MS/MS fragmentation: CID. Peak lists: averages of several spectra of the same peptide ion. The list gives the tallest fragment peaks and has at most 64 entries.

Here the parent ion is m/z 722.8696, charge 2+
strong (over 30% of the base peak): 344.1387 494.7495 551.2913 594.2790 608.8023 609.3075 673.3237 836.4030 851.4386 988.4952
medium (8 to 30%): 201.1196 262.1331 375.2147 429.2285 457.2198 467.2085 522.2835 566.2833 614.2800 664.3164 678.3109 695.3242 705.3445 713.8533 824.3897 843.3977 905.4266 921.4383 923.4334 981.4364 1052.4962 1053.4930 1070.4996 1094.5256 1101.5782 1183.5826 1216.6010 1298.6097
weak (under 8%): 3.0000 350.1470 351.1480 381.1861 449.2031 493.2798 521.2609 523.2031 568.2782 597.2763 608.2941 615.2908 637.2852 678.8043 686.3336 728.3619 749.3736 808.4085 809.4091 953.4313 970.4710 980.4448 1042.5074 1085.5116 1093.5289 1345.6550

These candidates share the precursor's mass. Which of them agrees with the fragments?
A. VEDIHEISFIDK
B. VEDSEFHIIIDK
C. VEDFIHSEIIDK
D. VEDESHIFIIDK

Best fit: A
Ion types: b and y; matched: 21 for A, 12 for B, 12 for C and 12 for D.

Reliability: 99%
Assigned peaks:
a2 201.1196
y2 262.1331
b3 344.1387
y3 375.2147
a4 429.2285
b4 457.2198
y8^2 494.7495
y4 522.2835
y9^2 551.2913
a5 566.2833
b5 594.2790
y10^2 608.8023
y5 609.3075
y11-H2O^2 664.3164
y11^2 673.3237
precursor-H2O^2 713.8533
a7 808.4085
a7 M+1 809.4091
b7 836.4030
y7 851.4386
b8-H2O 905.4266
b8 923.4334
y8-H2O 970.4710
y8 988.4952
a9 1042.5074
b9-H2O 1052.4962
b9-H2O M+1 1053.4930
b9 1070.4996
y9 1101.5782
b10 1183.5826
y10 1216.6010
b11 1298.6097
y11 1345.6550